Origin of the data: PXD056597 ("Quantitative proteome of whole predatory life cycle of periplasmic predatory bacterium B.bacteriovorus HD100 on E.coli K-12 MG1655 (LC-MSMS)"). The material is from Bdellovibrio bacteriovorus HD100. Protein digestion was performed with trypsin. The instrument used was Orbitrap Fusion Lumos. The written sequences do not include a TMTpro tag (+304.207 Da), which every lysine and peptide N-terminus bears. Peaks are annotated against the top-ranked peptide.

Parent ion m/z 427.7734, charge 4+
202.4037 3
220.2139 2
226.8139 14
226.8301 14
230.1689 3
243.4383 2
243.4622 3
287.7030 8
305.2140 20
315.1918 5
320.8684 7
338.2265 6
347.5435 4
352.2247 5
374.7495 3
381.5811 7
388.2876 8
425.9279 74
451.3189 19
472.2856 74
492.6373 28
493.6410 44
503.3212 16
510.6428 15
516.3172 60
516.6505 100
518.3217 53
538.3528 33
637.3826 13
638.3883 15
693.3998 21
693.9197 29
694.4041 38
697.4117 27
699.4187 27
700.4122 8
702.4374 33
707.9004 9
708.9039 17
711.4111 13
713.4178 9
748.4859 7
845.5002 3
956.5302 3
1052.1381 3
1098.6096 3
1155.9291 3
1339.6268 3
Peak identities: 451.3189 y1+ +K | 538.3528 y2+ +S | 748.4859 y4+ +PL | 374.7495 y4++ | 503.3212 y6++ +TR | 287.7030 b2++ +IR | 352.2247 b3++ +E | 320.8684 b5+++ +TR | 637.3826 y8-NH3++ | 472.2856 b5-NH3++ | 305.2140 whole tag
Top hit: IRETRPLSK - 0.99
Modified residues: only the fixed ones; Formula: C63[13C]14H136N18[15N]4O20; Theoretical neutral mass: 1707.0652 Da; Share of listed intensity explained: 23%; Bonds covered: 5 of 8; From protein: Small ribosomal subunit protein uS17 (rpsQ, Q6MJ23); Precursor neutral mass: 1707.064 Da